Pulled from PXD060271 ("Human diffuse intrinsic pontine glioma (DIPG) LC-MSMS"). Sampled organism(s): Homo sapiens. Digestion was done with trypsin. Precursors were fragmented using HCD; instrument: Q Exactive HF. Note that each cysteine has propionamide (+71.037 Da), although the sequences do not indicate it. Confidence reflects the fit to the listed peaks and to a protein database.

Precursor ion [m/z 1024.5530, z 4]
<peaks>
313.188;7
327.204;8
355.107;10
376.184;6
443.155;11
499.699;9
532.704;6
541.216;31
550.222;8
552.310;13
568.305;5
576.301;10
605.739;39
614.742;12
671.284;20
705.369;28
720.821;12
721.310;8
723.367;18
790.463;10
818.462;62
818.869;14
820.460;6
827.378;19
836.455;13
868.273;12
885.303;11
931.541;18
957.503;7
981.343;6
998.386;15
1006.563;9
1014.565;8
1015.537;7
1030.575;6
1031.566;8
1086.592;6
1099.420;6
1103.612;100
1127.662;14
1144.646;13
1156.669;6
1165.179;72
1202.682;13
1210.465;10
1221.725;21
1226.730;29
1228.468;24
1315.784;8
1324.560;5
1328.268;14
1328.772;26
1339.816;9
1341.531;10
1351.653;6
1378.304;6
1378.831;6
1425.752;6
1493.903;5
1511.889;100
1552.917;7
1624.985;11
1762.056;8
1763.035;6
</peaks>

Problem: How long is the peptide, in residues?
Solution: The peptide has 36 residues.

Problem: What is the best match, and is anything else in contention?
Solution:
1. QCCFNM[+15.9949]LTELVNVLPGALTQHIPVLVPGIIFSLNDK - 90%

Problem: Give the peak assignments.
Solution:
313.188 → internal VNV
327.204 → internal LVN
376.184 → y3+
552.310 → y10++
576.301 → y5+
705.369 → y6-H2O+
723.367 → y6+
836.455 → y7+
868.273 → b6-NH3+
885.303 → b6+
931.541 → y8-H2O+
998.386 → b7+
1006.563 → y9+
1086.592 → y10-NH3+
1099.420 → b8+
1103.612 → y10+
1156.669 → y22-NH3++
1165.179 → y22++
1202.682 → y11+
1210.465 → b9-H2O+
1221.725 → y23++
1228.468 → b9+
1315.784 → y12+
1324.560 → b10-NH3+
1328.268 → y25++
1328.772 → y25++ isotope
1511.889 → y14+
1624.985 → y15+
1762.056 → y16+

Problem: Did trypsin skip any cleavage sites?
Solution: None present.

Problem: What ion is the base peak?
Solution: m/z 1103.612 is identified as y10+, representing the last 10 residues (PGIIFSLNDK), charge 1+.

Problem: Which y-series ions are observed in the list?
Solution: y3, y5, y6, y7, y9, y10, y11, y12, y14, y15, y16, y22, y23 and y25.

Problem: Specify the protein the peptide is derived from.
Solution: Cullin-associated NEDD8-dissociated protein 1 (CAND1, Q86VP6), residues 452 to 487.